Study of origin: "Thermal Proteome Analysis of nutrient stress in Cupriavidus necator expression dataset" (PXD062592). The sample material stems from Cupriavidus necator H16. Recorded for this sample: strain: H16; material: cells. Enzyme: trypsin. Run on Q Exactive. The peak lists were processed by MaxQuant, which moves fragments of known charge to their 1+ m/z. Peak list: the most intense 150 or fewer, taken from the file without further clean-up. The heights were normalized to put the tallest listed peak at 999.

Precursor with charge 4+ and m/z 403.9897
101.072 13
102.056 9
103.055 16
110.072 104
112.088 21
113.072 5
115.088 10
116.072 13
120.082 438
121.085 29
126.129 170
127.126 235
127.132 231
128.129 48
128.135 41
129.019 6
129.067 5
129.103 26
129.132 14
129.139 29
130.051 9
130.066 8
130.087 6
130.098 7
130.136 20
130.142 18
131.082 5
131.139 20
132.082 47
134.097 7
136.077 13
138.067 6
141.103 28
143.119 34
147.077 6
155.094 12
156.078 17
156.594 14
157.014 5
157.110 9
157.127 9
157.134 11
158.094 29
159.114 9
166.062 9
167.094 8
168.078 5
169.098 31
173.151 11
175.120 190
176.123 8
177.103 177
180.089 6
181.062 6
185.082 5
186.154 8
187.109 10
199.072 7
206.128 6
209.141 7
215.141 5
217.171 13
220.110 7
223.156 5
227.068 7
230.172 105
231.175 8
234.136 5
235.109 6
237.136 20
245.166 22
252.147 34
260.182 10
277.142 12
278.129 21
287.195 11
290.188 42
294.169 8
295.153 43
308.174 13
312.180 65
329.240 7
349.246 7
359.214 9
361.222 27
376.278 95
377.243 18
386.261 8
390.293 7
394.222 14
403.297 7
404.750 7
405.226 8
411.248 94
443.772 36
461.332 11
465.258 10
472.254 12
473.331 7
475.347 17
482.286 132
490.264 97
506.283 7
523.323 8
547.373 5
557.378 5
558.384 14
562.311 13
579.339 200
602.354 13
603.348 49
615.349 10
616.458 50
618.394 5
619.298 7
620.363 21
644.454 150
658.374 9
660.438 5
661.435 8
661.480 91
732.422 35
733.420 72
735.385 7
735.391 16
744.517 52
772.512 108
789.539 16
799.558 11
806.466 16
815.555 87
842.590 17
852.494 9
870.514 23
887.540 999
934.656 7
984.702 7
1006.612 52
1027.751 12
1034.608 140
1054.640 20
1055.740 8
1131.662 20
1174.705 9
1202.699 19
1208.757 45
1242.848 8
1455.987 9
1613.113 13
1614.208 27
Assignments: 101.072 Imm-Q, 110.072 Imm-H, 112.088 Imm-R-NH3, 120.082 Imm-F, 121.085 Imm-F isotope, 126.129 reporter ion, 127.126 reporter ion, 127.132 reporter ion, 128.129 reporter ion, 128.135 reporter ion, 129.132 reporter ion, 129.139 reporter ion, 130.136 reporter ion, 130.142 reporter ion, 131.139 reporter ion, 141.103 internal-PA-CO, 156.594 y2^2, 157.110 y1-H2O, 158.094 y1-NH3, 169.098 internal-PA, 175.120 y1, 176.123 y1 isotope, 206.128 y3^2, 209.141 internal-VH-CO, 230.172 tag ion, 231.175 tag ion isotope, 237.136 internal-VH, 287.195 b1, 294.169 y2-H2O, 295.153 y2-NH3, 308.174 internal-AVH, 312.180 y2, 394.222 y3-NH3, 405.226 internal-PAVH, 411.248 y3, 465.258 y4-NH3, 482.286 y4, 562.311 y5-NH3, 579.339 y5, 616.458 a2, 644.454 b2, 744.517 a3, 772.512 b3, 870.514 b4-NH3, 887.540 b4, 1006.612 a5, 1034.608 b5, 1131.662 b6, 1174.705 a7, 1202.699 b7
Assignment: [TMT6plex]-GK[TMT6plex]QDFPAVHR [0.99]
Elemental formula: C67[13C]8H119N19[15N]2O18; Intensity explained: 69%; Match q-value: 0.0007; From protein: DUF1254 domain-containing protein (H16_B1582, Q0K0V5); Residues: 185-194; Taxon: Cupriavidus necator; Precursor neutral mass: 1611.930 Da; Cleavage: one end was not made by the enzyme